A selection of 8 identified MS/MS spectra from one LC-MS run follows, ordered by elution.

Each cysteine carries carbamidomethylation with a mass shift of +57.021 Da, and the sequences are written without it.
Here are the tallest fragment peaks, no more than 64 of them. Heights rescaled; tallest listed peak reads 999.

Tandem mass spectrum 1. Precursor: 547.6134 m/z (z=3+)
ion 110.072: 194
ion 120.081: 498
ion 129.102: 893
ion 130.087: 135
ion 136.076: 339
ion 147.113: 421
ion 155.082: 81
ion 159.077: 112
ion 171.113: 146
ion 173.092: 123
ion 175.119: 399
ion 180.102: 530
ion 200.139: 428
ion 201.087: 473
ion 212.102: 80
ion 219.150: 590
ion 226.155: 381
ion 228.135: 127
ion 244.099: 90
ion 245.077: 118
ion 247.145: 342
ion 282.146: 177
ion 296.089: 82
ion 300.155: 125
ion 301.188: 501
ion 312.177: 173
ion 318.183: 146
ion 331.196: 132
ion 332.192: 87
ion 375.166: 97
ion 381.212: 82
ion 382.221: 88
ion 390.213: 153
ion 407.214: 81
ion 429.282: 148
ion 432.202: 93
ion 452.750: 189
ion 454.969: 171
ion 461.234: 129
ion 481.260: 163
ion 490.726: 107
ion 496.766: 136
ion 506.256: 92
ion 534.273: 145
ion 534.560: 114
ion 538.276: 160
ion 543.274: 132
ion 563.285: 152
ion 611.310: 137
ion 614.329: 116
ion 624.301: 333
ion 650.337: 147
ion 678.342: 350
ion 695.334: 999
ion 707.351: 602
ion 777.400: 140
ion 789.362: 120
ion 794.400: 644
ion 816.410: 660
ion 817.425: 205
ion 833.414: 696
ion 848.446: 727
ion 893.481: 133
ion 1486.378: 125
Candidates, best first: {"(+43.01)-GRYKEAVVAYENAK": 0.85, "other": 0.15}
PTMs: carbamylation on the N-terminus
Monoisotopic mass: 1639.8318 Da
Backbone bonds with an ion: 7 of 13
Peak annotations:
ion 110.072: 194 [?]
ion 120.081: 498 [?]
ion 129.102: 893 [y(1)-H2O]
ion 130.087: 135 [y(1)-NH3]
ion 136.076: 339 [immonium Y]
ion 147.113: 421 [y(1)]
ion 155.082: 81 [?]
ion 159.077: 112 [?]
ion 171.113: 146 [?]
ion 173.092: 123 [?]
ion 175.119: 399 [?]
ion 180.102: 530 [?]
ion 200.139: 428 [y(2)-H2O]
ion 201.087: 473 [?]
ion 212.102: 80 [?]
ion 219.150: 590 [?]
ion 226.155: 381 [?]
ion 228.135: 127 [?]
ion 244.099: 90 [?]
ion 245.077: 118 [?]
ion 247.145: 342 [?]
ion 282.146: 177 [int(EAV-H2O)]
ion 296.089: 82 [?]
ion 300.155: 125 [int(EAV)]
ion 301.188: 501 [?]
ion 312.177: 173 [?]
ion 318.183: 146 [?]
ion 331.196: 132 [?]
ion 332.192: 87 [y(3)]
ion 375.166: 97 [?]
ion 381.212: 82 [?]
ion 382.221: 88 [?]
ion 390.213: 153 [?]
ion 407.214: 81 [?]
ion 429.282: 148 [?]
ion 432.202: 93 [?]
ion 452.750: 189 [?]
ion 454.969: 171 [?]
ion 461.234: 129 [y(4)]
ion 481.260: 163 [?]
ion 490.726: 107 [?]
ion 496.766: 136 [?]
ion 506.256: 92 [?]
ion 534.273: 145 [?]
ion 534.560: 114 [?]
ion 538.276: 160 [y(10)-H2O²⁺]
ion 543.274: 132 [?]
ion 563.285: 152 [?]
ion 611.310: 137 [?]
ion 614.329: 116 [?]
ion 624.301: 333 [y(5)]
ion 650.337: 147 [?]
ion 678.342: 350 [?]
ion 695.334: 999 [y(6)]
ion 707.351: 602 [?]
ion 777.400: 140 [?]
ion 789.362: 120 [?]
ion 794.400: 644 [y(7)]
ion 816.410: 660 [?]
ion 817.425: 205 [?]
ion 833.414: 696 [?]
ion 848.446: 727 [?]
ion 893.481: 133 [y(8)]
ion 1486.378: 125 [?]

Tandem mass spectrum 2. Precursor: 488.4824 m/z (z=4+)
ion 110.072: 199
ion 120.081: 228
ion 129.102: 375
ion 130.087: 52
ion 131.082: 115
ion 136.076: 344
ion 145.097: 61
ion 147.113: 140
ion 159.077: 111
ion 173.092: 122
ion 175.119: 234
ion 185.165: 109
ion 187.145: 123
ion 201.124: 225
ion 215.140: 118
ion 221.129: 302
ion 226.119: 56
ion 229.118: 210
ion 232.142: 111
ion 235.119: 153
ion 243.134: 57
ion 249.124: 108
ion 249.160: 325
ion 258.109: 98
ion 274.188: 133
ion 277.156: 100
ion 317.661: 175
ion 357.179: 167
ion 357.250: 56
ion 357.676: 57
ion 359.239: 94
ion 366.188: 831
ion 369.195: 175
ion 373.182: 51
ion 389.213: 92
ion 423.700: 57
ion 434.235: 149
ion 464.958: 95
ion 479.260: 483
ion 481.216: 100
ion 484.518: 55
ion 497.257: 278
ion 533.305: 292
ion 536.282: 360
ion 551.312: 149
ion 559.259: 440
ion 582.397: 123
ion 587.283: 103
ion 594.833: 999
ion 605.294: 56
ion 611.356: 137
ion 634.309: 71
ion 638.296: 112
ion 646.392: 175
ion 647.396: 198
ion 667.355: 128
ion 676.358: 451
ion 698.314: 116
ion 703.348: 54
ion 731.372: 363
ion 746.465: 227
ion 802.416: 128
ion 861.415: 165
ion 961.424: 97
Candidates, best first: {"TFVDAAASAGVDDPHQHGR": 0.99}
PTMs: none
Monoisotopic mass: 1949.8980 Da
Backbone bonds with an ion: 12 of 18
Peak annotations:
ion 110.072: 199 [immonium H]
ion 120.081: 228 [immonium F]
ion 129.102: 375 [?]
ion 130.087: 52 [?]
ion 131.082: 115 [?]
ion 136.076: 344 [?]
ion 145.097: 61 [?]
ion 147.113: 140 [?]
ion 159.077: 111 [?]
ion 173.092: 122 [?]
ion 175.119: 234 [y(1)]
ion 185.165: 109 [?]
ion 187.145: 123 [?]
ion 201.124: 225 [?]
ion 215.140: 118 [?]
ion 221.129: 302 [a(2)]
ion 226.119: 56 [?]
ion 229.118: 210 [?]
ion 232.142: 111 [y(2)]
ion 235.119: 153 [?]
ion 243.134: 57 [?]
ion 249.124: 108 [b(2)]
ion 249.160: 325 [?]
ion 258.109: 98 [int(DAA)]
ion 274.188: 133 [?]
ion 277.156: 100 [?]
ion 317.661: 175 [y(5)²⁺]
ion 357.179: 167 [int(VDAA)]
ion 357.250: 56 [?]
ion 357.676: 57 [y(6)-NH3²⁺]
ion 359.239: 94 [?]
ion 366.188: 831 [y(6)²⁺]
ion 369.195: 175 [y(3)]
ion 373.182: 51 [y(10)³⁺]
ion 389.213: 92 [?]
ion 423.700: 57 [y(7)²⁺]
ion 434.235: 149 [?]
ion 464.958: 95 [?]
ion 479.260: 483 [?]
ion 481.216: 100 [y(8)²⁺]
ion 484.518: 55 [?]
ion 497.257: 278 [y(4)]
ion 533.305: 292 [?]
ion 536.282: 360 [?]
ion 551.312: 149 [?]
ion 559.259: 440 [y(10)²⁺]
ion 582.397: 123 [?]
ion 587.283: 103 [b(6)-H2O]
ion 594.833: 999 [?]
ion 605.294: 56 [b(6)]
ion 611.356: 137 [?]
ion 634.309: 71 [y(5)]
ion 638.296: 112 [y(12)²⁺]
ion 646.392: 175 [?]
ion 647.396: 198 [?]
ion 667.355: 128 [?]
ion 676.358: 451 [?]
ion 698.314: 116 [?]
ion 703.348: 54 [?]
ion 731.372: 363 [y(6)]
ion 746.465: 227 [?]
ion 802.416: 128 [?]
ion 861.415: 165 [?]
ion 961.424: 97 [y(8)]

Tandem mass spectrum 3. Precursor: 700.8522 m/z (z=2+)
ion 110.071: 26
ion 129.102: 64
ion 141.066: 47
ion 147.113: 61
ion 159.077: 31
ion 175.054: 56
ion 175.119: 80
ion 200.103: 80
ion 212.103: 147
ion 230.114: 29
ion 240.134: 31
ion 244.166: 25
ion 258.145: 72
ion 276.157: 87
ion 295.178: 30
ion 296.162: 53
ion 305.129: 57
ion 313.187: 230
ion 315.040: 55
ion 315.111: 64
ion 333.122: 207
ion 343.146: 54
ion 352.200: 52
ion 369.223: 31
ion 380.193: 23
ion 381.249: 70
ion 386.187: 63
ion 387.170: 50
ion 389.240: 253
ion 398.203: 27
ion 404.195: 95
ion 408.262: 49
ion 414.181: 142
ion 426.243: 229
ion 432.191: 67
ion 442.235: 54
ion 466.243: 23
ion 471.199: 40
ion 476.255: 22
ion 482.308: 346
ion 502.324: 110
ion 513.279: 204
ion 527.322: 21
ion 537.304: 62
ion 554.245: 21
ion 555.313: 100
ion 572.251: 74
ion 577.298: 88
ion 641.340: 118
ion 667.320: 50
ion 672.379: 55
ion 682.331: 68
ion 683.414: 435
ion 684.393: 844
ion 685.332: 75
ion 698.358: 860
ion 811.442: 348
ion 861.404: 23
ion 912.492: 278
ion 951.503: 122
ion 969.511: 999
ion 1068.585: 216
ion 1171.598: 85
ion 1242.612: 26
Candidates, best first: {"TACVGTLGQSPGPR": 0.99}
PTMs: only the fixed ones
Monoisotopic mass: 1399.6878 Da
Backbone bonds with an ion: 9 of 13
Peak annotations:
ion 110.071: 26 [?]
ion 129.102: 64 [?]
ion 141.066: 47 [int(GT-H2O)]
ion 147.113: 61 [?]
ion 159.077: 31 [int(GT)]
ion 175.054: 56 [?]
ion 175.119: 80 [y(1)]
ion 200.103: 80 [?]
ion 212.103: 147 [?]
ion 230.114: 29 [?]
ion 240.134: 31 [int(VGT-H2O)]
ion 244.166: 25 [?]
ion 258.145: 72 [int(VGT)]
ion 276.157: 87 [?]
ion 295.178: 30 [?]
ion 296.162: 53 [?]
ion 305.129: 57 [a(3)]
ion 313.187: 230 [?]
ion 315.040: 55 [?]
ion 315.111: 64 [b(3)-H2O]
ion 333.122: 207 [b(3)]
ion 343.146: 54 [?]
ion 352.200: 52 [?]
ion 369.223: 31 [?]
ion 380.193: 23 [?]
ion 381.249: 70 [?]
ion 386.187: 63 [?]
ion 387.170: 50 [?]
ion 389.240: 253 [?]
ion 398.203: 27 [?]
ion 404.195: 95 [a(4)]
ion 408.262: 49 [?]
ion 414.181: 142 [b(4)-H2O]
ion 426.243: 229 [y(4)]
ion 432.191: 67 [b(4)]
ion 442.235: 54 [?]
ion 466.243: 23 [?]
ion 471.199: 40 [b(5)-H2O]
ion 476.255: 22 [y(10)-H2O²⁺]
ion 482.308: 346 [?]
ion 502.324: 110 [?]
ion 513.279: 204 [y(5)]
ion 527.322: 21 [?]
ion 537.304: 62 [?]
ion 554.245: 21 [?]
ion 555.313: 100 [?]
ion 572.251: 74 [b(6)-H2O]
ion 577.298: 88 [?]
ion 641.340: 118 [y(6)]
ion 667.320: 50 [?]
ion 672.379: 55 [?]
ion 682.331: 68 [?]
ion 683.414: 435 [?]
ion 684.393: 844 [?]
ion 685.332: 75 [b(7)-H2O]
ion 698.358: 860 [y(7)]
ion 811.442: 348 [y(8)]
ion 861.404: 23 [?]
ion 912.492: 278 [y(9)]
ion 951.503: 122 [y(10)-H2O]
ion 969.511: 999 [y(10)]
ion 1068.585: 216 [y(11)]
ion 1171.598: 85 [?]
ion 1242.612: 26 [?]

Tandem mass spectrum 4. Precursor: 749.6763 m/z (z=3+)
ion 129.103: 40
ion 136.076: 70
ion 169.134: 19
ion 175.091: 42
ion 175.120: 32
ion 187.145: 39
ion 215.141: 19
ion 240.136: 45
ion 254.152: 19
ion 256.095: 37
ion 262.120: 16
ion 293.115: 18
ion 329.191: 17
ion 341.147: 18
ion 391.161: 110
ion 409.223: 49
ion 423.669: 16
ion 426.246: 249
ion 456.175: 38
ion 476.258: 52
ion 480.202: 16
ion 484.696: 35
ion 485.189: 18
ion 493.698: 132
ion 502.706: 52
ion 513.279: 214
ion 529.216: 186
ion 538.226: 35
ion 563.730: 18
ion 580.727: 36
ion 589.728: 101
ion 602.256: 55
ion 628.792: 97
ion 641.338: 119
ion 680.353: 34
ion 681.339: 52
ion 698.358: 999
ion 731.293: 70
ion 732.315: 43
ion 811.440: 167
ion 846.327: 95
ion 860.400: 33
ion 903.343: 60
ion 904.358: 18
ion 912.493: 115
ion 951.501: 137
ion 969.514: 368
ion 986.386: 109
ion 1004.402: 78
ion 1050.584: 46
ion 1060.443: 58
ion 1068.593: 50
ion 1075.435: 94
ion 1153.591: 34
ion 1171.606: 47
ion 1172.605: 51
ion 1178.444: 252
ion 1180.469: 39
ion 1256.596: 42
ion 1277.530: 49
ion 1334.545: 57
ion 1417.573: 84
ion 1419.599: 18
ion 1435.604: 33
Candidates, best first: {"(+42.01)-YEPNEDGTACVGTLGQSPGPR": 0.90}
PTMs: acetylation on the N-terminus
Monoisotopic mass: 2245.9910 Da
Backbone bonds with an ion: 10 of 20
Peak annotations:
ion 129.103: 40 [?]
ion 136.076: 70 [immonium Y]
ion 169.134: 19 [?]
ion 175.091: 42 [?]
ion 175.120: 32 [y(1)]
ion 187.145: 39 [int(TL-CO)]
ion 215.141: 19 [int(TL)]
ion 240.136: 45 [?]
ion 254.152: 19 [?]
ion 256.095: 37 [?]
ion 262.120: 16 [?]
ion 293.115: 18 [?]
ion 329.191: 17 [y(3)]
ion 341.147: 18 [int(EPN)]
ion 391.161: 110 [?]
ion 409.223: 49 [y(4)-NH3]
ion 423.669: 16 [?]
ion 426.246: 249 [y(4)]
ion 456.175: 38 [int(PNED)]
ion 476.258: 52 [y(10)-H2O²⁺]
ion 480.202: 16 [?]
ion 484.696: 35 [?]
ion 485.189: 18 [?]
ion 493.698: 132 [?]
ion 502.706: 52 [?]
ion 513.279: 214 [y(5)]
ion 529.216: 186 [?]
ion 538.226: 35 [?]
ion 563.730: 18 [?]
ion 580.727: 36 [?]
ion 589.728: 101 [?]
ion 602.256: 55 [?]
ion 628.792: 97 [?]
ion 641.338: 119 [y(6)]
ion 680.353: 34 [y(7)-H2O]
ion 681.339: 52 [y(7)-NH3]
ion 698.358: 999 [y(7)]
ion 731.293: 70 [?]
ion 732.315: 43 [?]
ion 811.440: 167 [y(8)]
ion 846.327: 95 [?]
ion 860.400: 33 [?]
ion 903.343: 60 [?]
ion 904.358: 18 [?]
ion 912.493: 115 [y(9)]
ion 951.501: 137 [y(10)-H2O]
ion 969.514: 368 [y(10)]
ion 986.386: 109 [?]
ion 1004.402: 78 [?]
ion 1050.584: 46 [y(11)-H2O]
ion 1060.443: 58 [?]
ion 1068.593: 50 [y(11)]
ion 1075.435: 94 [?]
ion 1153.591: 34 [?]
ion 1171.606: 47 [?]
ion 1172.605: 51 [?]
ion 1178.444: 252 [?]
ion 1180.469: 39 [?]
ion 1256.596: 42 [?]
ion 1277.530: 49 [?]
ion 1334.545: 57 [?]
ion 1417.573: 84 [?]
ion 1419.599: 18 [?]
ion 1435.604: 33 [?]

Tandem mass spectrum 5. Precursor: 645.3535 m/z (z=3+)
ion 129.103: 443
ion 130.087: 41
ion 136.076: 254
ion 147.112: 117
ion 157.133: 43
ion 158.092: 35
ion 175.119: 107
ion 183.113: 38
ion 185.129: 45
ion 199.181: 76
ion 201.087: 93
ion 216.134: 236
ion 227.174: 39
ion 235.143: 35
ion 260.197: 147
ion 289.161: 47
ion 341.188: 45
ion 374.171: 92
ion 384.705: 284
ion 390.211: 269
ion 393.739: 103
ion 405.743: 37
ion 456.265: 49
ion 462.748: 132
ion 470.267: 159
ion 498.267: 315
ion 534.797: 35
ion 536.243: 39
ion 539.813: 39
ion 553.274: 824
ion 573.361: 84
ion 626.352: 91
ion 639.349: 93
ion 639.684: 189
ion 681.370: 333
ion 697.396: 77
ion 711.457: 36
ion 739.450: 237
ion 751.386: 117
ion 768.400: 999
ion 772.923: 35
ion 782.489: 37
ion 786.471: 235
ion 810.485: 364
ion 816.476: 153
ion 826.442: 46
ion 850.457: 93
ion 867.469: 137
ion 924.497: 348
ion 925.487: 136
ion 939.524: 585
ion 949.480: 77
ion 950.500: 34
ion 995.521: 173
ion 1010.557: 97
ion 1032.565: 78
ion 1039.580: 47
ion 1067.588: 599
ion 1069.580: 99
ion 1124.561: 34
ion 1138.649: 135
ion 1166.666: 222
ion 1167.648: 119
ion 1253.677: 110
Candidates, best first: {"LALRDVAAEAGVSKYTGGR": 0.99}
PTMs: none
Monoisotopic mass: 1933.0381 Da
Backbone bonds with an ion: 12 of 18
Peak annotations:
ion 129.103: 443 [?]
ion 130.087: 41 [?]
ion 136.076: 254 [immonium Y]
ion 147.112: 117 [?]
ion 157.133: 43 [a(2)]
ion 158.092: 35 [y(1)-NH3]
ion 175.119: 107 [y(1)]
ion 183.113: 38 [?]
ion 185.129: 45 [b(2)]
ion 199.181: 76 [?]
ion 201.087: 93 [int(AE)]
ion 216.134: 236 [int(SK)]
ion 227.174: 39 [?]
ion 235.143: 35 [?]
ion 260.197: 147 [?]
ion 289.161: 47 [y(3)]
ion 341.188: 45 [y(6)²⁺]
ion 374.171: 92 [?]
ion 384.705: 284 [y(7)²⁺]
ion 390.211: 269 [y(4)]
ion 393.739: 103 [?]
ion 405.743: 37 [b(8)²⁺]
ion 456.265: 49 [?]
ion 462.748: 132 [y(9)²⁺]
ion 470.267: 159 [b(9)²⁺]
ion 498.267: 315 [y(10)²⁺]
ion 534.797: 35 [?]
ion 536.243: 39 [y(5)-NH3]
ion 539.813: 39 [?]
ion 553.274: 824 [y(5)]
ion 573.361: 84 [?]
ion 626.352: 91 [?]
ion 639.349: 93 [p-H2O³⁺]
ion 639.684: 189 [p-NH3³⁺]
ion 681.370: 333 [y(6)]
ion 697.396: 77 [?]
ion 711.457: 36 [a(7)]
ion 739.450: 237 [b(7)]
ion 751.386: 117 [y(7)-NH3]
ion 768.400: 999 [y(7)]
ion 772.923: 35 [b(15)²⁺]
ion 782.489: 37 [a(8)]
ion 786.471: 235 [?]
ion 810.485: 364 [b(8)]
ion 816.476: 153 [?]
ion 826.442: 46 [?]
ion 850.457: 93 [?]
ion 867.469: 137 [y(8)]
ion 924.497: 348 [y(9)]
ion 925.487: 136 [?]
ion 939.524: 585 [b(9)]
ion 949.480: 77 [?]
ion 950.500: 34 [?]
ion 995.521: 173 [y(10)]
ion 1010.557: 97 [b(10)]
ion 1032.565: 78 [?]
ion 1039.580: 47 [?]
ion 1067.588: 599 [b(11)]
ion 1069.580: 99 [?]
ion 1124.561: 34 [y(11)]
ion 1138.649: 135 [?]
ion 1166.666: 222 [b(12)]
ion 1167.648: 119 [?]
ion 1253.677: 110 [b(13)]

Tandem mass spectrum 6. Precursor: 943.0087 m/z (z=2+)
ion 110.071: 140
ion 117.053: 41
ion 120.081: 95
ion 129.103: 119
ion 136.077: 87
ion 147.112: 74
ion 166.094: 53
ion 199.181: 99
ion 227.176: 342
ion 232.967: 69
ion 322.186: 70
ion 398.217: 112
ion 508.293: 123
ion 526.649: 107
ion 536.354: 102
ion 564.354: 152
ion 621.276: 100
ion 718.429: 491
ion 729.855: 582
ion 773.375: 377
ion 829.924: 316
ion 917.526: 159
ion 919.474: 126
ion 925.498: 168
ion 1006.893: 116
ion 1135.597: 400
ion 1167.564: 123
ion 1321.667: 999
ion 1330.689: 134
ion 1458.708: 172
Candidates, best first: {"LILSHGESMAQPLSVFR": 0.99}
PTMs: none
Monoisotopic mass: 1883.9928 Da
Backbone bonds with an ion: 9 of 16
Peak annotations:
ion 110.071: 140 [immonium H]
ion 117.053: 41 [?]
ion 120.081: 95 [immonium F]
ion 129.103: 119 [?]
ion 136.077: 87 [?]
ion 147.112: 74 [?]
ion 166.094: 53 [?]
ion 199.181: 99 [a(2)]
ion 227.176: 342 [b(2)]
ion 232.967: 69 [?]
ion 322.186: 70 [y(2)]
ion 398.217: 112 [?]
ion 508.293: 123 [y(4)]
ion 526.649: 107 [?]
ion 536.354: 102 [a(5)]
ion 564.354: 152 [b(5)]
ion 621.276: 100 [?]
ion 718.429: 491 [y(6)]
ion 729.855: 582 [y(13)²⁺]
ion 773.375: 377 [y(14)²⁺]
ion 829.924: 316 [y(15)²⁺]
ion 917.526: 159 [y(8)]
ion 919.474: 126 [?]
ion 925.498: 168 [?]
ion 1006.893: 116 [?]
ion 1135.597: 400 [y(10)]
ion 1167.564: 123 [b(11)]
ion 1321.667: 999 [y(12)]
ion 1330.689: 134 [?]
ion 1458.708: 172 [y(13)]

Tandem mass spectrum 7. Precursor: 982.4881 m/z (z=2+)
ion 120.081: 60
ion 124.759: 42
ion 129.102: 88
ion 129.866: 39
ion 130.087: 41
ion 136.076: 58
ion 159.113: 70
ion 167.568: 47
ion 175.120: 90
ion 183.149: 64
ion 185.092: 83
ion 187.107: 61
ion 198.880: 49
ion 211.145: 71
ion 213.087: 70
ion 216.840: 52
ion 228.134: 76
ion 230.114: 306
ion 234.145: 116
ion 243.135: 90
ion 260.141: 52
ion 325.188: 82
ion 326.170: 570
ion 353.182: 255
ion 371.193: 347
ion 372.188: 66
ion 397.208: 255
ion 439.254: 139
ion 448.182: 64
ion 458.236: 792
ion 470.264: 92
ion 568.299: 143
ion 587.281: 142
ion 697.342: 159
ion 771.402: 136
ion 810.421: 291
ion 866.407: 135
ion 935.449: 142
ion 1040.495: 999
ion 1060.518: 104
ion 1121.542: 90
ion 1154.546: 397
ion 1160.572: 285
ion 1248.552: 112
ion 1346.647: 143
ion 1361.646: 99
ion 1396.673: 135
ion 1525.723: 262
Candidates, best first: {"DPLIEELNPGDALEPEGR": 0.99}
PTMs: none
Monoisotopic mass: 1962.9535 Da
Backbone bonds with an ion: 11 of 17
Peak annotations:
ion 120.081: 60 [?]
ion 124.759: 42 [?]
ion 129.102: 88 [?]
ion 129.866: 39 [?]
ion 130.087: 41 [?]
ion 136.076: 58 [?]
ion 159.113: 70 [?]
ion 167.568: 47 [?]
ion 175.120: 90 [y(1)]
ion 183.149: 64 [int(PL-CO)]
ion 185.092: 83 [a(2)]
ion 187.107: 61 [?]
ion 198.880: 49 [?]
ion 211.145: 71 [int(PL)]
ion 213.087: 70 [b(2)]
ion 216.840: 52 [?]
ion 228.134: 76 [int(LN)]
ion 230.114: 306 [?]
ion 234.145: 116 [?]
ion 243.135: 90 [int(IE)]
ion 260.141: 52 [?]
ion 325.188: 82 [int(LNP)]
ion 326.170: 570 [b(3)]
ion 353.182: 255 [?]
ion 371.193: 347 [?]
ion 372.188: 66 [?]
ion 397.208: 255 [?]
ion 439.254: 139 [b(4)]
ion 448.182: 64 [?]
ion 458.236: 792 [y(4)]
ion 470.264: 92 [?]
ion 568.299: 143 [b(5)]
ion 587.281: 142 [y(5)]
ion 697.342: 159 [b(6)]
ion 771.402: 136 [y(7)]
ion 810.421: 291 [b(7)]
ion 866.407: 135 [?]
ion 935.449: 142 [?]
ion 1040.495: 999 [y(10)]
ion 1060.518: 104 [?]
ion 1121.542: 90 [?]
ion 1154.546: 397 [y(11)]
ion 1160.572: 285 [?]
ion 1248.552: 112 [?]
ion 1346.647: 143 [?]
ion 1361.646: 99 [?]
ion 1396.673: 135 [y(13)]
ion 1525.723: 262 [y(14)]

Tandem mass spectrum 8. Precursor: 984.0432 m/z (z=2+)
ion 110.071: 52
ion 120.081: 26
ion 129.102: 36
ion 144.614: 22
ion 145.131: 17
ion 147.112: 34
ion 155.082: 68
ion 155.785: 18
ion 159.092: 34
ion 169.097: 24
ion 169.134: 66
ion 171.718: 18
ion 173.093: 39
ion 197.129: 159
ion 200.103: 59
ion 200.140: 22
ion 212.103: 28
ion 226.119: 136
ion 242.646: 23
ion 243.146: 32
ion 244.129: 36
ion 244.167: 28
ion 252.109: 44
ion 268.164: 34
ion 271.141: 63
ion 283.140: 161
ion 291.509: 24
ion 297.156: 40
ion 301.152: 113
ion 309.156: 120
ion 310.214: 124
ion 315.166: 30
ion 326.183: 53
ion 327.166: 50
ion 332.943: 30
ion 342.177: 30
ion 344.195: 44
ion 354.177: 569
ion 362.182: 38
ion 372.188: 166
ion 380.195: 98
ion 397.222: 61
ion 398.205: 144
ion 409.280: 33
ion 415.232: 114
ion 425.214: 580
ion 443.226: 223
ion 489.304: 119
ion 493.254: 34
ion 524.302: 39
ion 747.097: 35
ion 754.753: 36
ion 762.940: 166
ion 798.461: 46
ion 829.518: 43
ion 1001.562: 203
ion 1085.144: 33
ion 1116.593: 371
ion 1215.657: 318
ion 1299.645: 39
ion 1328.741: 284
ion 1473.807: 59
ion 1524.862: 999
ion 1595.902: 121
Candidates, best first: {"GAATAAPVLVDGDLNLGSVVK": 0.99}
PTMs: none
Monoisotopic mass: 1966.0735 Da
Backbone bonds with an ion: 11 of 20
Peak annotations:
ion 110.071: 52 [?]
ion 120.081: 26 [?]
ion 129.102: 36 [y(1)-H2O]
ion 144.614: 22 [?]
ion 145.131: 17 [?]
ion 147.112: 34 [y(1)]
ion 155.082: 68 [int(AT-H2O)]
ion 155.785: 18 [?]
ion 159.092: 34 [?]
ion 169.097: 24 [int(AP)]
ion 169.134: 66 [int(PV-CO)]
ion 171.718: 18 [?]
ion 173.093: 39 [int(AT)]
ion 197.129: 159 [int(PV)]
ion 200.103: 59 [b(3)]
ion 200.140: 22 [?]
ion 212.103: 28 [?]
ion 226.119: 136 [int(AAT-H2O)]
ion 242.646: 23 [?]
ion 243.146: 32 [?]
ion 244.129: 36 [int(AAT)]
ion 244.167: 28 [?]
ion 252.109: 44 [?]
ion 268.164: 34 [int(APV)]
ion 271.141: 63 [?]
ion 283.140: 161 [b(4)-H2O]
ion 291.509: 24 [?]
ion 297.156: 40 [?]
ion 301.152: 113 [b(4)]
ion 309.156: 120 [?]
ion 310.214: 124 [int(PVL)]
ion 315.166: 30 [int(AATA)]
ion 326.183: 53 [?]
ion 327.166: 50 [?]
ion 332.943: 30 [?]
ion 342.177: 30 [?]
ion 344.195: 44 [a(5)]
ion 354.177: 569 [b(5)-H2O]
ion 362.182: 38 [?]
ion 372.188: 166 [b(5)]
ion 380.195: 98 [?]
ion 397.222: 61 [?]
ion 398.205: 144 [?]
ion 409.280: 33 [int(PVLV)]
ion 415.232: 114 [a(6)]
ion 425.214: 580 [b(6)-H2O]
ion 443.226: 223 [b(6)]
ion 489.304: 119 [y(5)]
ion 493.254: 34 [?]
ion 524.302: 39 [?]
ion 747.097: 35 [?]
ion 754.753: 36 [?]
ion 762.940: 166 [y(15)²⁺]
ion 798.461: 46 [y(16)²⁺]
ion 829.518: 43 [y(8)]
ion 1001.562: 203 [y(10)]
ion 1085.144: 33 [?]
ion 1116.593: 371 [y(11)]
ion 1215.657: 318 [y(12)]
ion 1299.645: 39 [?]
ion 1328.741: 284 [y(13)]
ion 1473.807: 59 [?]
ion 1524.862: 999 [y(15)]
ion 1595.902: 121 [y(16)]

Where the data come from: The specimen is from Homo sapiens. Fragmentation was carried out by HCD.